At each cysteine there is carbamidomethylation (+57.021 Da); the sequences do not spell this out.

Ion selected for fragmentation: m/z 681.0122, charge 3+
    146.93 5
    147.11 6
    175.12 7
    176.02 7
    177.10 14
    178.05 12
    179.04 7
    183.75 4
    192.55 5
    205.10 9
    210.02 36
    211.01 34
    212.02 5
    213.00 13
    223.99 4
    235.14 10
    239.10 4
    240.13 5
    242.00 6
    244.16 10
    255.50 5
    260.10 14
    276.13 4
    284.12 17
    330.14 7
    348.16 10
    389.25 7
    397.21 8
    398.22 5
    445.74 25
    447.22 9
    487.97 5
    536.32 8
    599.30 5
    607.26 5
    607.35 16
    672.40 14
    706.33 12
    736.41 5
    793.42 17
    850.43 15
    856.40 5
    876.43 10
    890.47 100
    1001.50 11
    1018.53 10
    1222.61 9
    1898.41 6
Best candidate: VCPSYVLGFQPGEAFTIR
Confidence: almost certain
Next best: n/a
Chemical formula: C94H141N23O26S
Theoretical neutral mass: 2040.0139 Da
Matched intensity: 57%
Matched peaks: y1 (175.12) | int(GF-CO) (177.10) | int(GF) (205.10) | b2 (260.10) | int(FQ) (276.13) | int(PGE) (284.12) | int(PSY-H2O) (330.14) | int(PSY) (348.16) | y3 (389.25) | y8^2 (445.74) | int(PSYV) (447.22) | y4 (536.32) | b5 (607.26) | y5 (607.35) | b6 (706.33) | y7 (793.42) | b8 (876.43) | y8 (890.47) | y9-NH3 (1001.50) | y9 (1018.53) | y11 (1222.61)

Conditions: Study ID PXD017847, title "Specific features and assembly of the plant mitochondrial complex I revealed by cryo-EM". The biological source of the sample is Brassica oleracea var. botrytis. Acquisition was done on Q Exactive.